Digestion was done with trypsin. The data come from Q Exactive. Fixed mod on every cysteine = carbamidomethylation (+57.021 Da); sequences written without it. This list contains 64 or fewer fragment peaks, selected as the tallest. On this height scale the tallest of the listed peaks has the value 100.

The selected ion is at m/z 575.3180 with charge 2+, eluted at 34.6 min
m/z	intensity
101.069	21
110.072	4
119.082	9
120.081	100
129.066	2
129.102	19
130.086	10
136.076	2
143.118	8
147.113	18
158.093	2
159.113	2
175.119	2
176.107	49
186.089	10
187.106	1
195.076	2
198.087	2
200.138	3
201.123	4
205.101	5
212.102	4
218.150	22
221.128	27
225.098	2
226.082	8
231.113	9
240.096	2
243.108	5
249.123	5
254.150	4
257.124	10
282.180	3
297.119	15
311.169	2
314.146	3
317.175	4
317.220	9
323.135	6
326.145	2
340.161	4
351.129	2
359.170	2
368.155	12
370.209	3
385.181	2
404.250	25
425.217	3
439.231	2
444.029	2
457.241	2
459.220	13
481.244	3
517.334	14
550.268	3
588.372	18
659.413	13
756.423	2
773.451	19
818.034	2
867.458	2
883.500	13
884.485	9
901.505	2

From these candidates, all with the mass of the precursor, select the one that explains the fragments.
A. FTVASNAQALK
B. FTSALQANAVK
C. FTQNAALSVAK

Pick C, FTQNAALSVAK. Matched b and y ions by option: 3 for A, 4 for B and 10 for C.

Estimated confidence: very strong
Fragment ions: 120.081 is F immonium, 221.128 is a_2, 404.250 is y_4, 218.150 is y_2, 773.451 is y_8, 129.102 is y_1-H2O, 147.113 is y_1, 588.372 is y_6, 517.334 is y_5, 659.413 is y_7, 883.500 is y_9-H2O, 257.124 is int NAA, 130.086 is y_1-NH3, 186.089 is int NA, 231.113 is b_2-H2O, 884.485 is y_9-NH3, 317.220 is y_3, 243.108 is int QN, 249.123 is b_2, 201.123 is y_2-NH3, 370.209 is int NAAL, 314.146 is int QNA, 200.138 is y_2-H2O, 901.505 is y_9, 385.181 is int QNAA, 359.170 is b_3-H2O, 756.423 is y_8-NH3, 158.093 is int NA-CO, 159.113 is int SV-CO, 187.106 is int SV